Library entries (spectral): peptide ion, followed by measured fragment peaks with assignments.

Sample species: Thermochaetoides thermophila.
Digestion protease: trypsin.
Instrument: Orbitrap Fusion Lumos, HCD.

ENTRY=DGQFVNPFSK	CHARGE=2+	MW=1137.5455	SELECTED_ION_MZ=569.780
#Peak m/z | Abund | assignment
186.0872 | 8 | internal GQ
190.0821 | 28 | 
214.1184 | 4 | internal VN
216.1342 | 3 | y(2)-H2O
217.1334 | 4 | internal PF-CO
219.1490 | 3 | internal FV-CO
231.1126 | 4 | 
234.1446 | 19 | y(2)
245.1283 | 3 | internal PF
247.1439 | 3 | internal FV
255.1086 | 3 | 
266.0770 | 5 | 
283.1035 | 19 | b(3)-H2O
301.1141 | 42 | b(3)
332.1604 | 6 | internal PFS
341.1606 | 3 | 
358.1763 | 3 | 
359.1716 | 5 | internal NPF
361.1870 | 4 | internal FVN
381.2130 | 6 | y(3)
385.1508 | 4 | 
403.1612 | 6 | 
420.1874 | 3 | a(4)
430.1718 | 3 | b(4)-H2O
431.1566 | 2 | b(4)-NH3
446.2029 | 3 | internal NPFS
448.1822 | 13 | b(4)
460.2550 | 5 | y(4)-H2O
474.7500 | 20 | y(8)-H2O^2+
478.2654 | 71 | y(4)
502.2291 | 5 | 
574.2975 | 6 | y(5)-H2O
575.2820 | 7 | y(5)-NH3
592.3083 | 56 | y(5)
691.3760 | 63 | y(6)
838.4440 | 100 | y(7)
949.4760 | 8 | y(8)-NH3
966.5009 | 2 | y(8)
1016.4819 | 3 | 
1033.5076 | 4 | 
$$$$
Probability: 0.99

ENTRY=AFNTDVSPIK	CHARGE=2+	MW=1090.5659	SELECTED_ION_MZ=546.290
#Peak m/z | Abund | assignment
183.1489 | 29 | internal PI-CO
185.1287 | 6 | 
191.1175 | 97 | a(2)
211.1437 | 13 | internal PI
216.0977 | 7 | internal NT
219.1123 | 27 | b(2)
233.1320 | 5 | 
242.1496 | 11 | 
243.1339 | 5 | 
251.1018 | 6 | 
260.1964 | 6 | y(2)
262.1179 | 7 | internal FN
262.1502 | 6 | 
357.2493 | 34 | y(3)
395.6412 | 5 | 
422.7099 | 5 | 
426.1980 | 90 | 
428.2314 | 16 | y(8)-H2O^2+
444.2812 | 27 | y(4)
448.2164 | 9 | 
502.2616 | 8 | y(9)-NH3^2+
543.3497 | 23 | y(5)
568.8004 | 5 | 
623.2456 | 6 | 
641.2519 | 31 | 
646.3689 | 5 | 
658.3771 | 24 | y(6)
681.3594 | 5 | 
730.4015 | 6 | 
741.4141 | 6 | y(7)-H2O
749.6257 | 6 | 
754.3357 | 32 | 
759.4240 | 54 | y(7)
833.3763 | 5 | 
851.3882 | 81 | 
855.4535 | 10 | y(8)-H2O
856.4416 | 23 | y(8)-NH3
873.4673 | 100 | y(8)
1003.5117 | 6 | y(9)-NH3
1020.5373 | 7 | y(9)
$$$$
Probability: 0.99